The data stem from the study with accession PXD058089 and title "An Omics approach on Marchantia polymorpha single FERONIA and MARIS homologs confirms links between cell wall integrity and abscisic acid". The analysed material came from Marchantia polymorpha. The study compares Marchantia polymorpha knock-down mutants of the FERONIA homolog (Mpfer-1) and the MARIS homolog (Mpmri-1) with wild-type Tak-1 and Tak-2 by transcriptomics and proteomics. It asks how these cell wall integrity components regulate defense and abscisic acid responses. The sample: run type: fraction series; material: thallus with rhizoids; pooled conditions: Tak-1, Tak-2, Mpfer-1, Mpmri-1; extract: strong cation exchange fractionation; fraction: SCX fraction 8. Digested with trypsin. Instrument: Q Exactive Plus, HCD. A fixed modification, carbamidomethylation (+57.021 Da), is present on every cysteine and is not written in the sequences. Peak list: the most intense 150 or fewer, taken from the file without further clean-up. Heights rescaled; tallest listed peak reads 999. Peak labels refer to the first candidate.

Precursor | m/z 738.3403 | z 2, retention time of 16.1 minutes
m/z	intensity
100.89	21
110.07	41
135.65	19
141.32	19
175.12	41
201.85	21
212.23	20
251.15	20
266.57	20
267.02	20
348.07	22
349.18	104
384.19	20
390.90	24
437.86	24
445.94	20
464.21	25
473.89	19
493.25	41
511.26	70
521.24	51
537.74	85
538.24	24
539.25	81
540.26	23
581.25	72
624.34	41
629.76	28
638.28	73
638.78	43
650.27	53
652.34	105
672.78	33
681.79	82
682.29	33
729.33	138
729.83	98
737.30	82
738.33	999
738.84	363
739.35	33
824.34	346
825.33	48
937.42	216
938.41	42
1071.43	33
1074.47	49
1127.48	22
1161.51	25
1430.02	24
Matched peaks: 175.12 (y1); 349.18 (y3); 464.21 (y4); 650.27 (y6); 824.34 (y8); 937.42 (y9); 1074.47 (y10); 537.74 (y10²⁺); 1161.51 (y11); 581.25 (y11²⁺); 638.28 (y12²⁺); 681.79 (y13²⁺); 539.25 (b5); 652.34 (b6); 1127.48 (b11); 629.76 (y12-NH3²⁺); 672.78 (y13-H2O²⁺); 384.19 (b4-H2O); 521.24 (b5-H2O); 511.26 (a5); 624.34 (a6); 729.33 (prec-H2O²⁺); 738.33 (prec²⁺); 251.15 (int HL); 110.07 (immonium H); 538.24 (y10²⁺ 13C); 638.78 (y12²⁺ 13C); 682.29 (y13²⁺ 13C); 729.83 (prec-H2O²⁺ 13C); 738.84 (prec²⁺ 13C)
Best hit: LSNSHLSSGEDSSR (prob. 0.99)
Share of listed intensity explained: 85% | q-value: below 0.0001 | From protein: NPH3 domain-containing protein (Mp_5g17270, A0AAF6BJA3) | Taxon: Marchantia polymorpha | Neutral mass: 1474.666 Da | Order taken from the database: G9-E10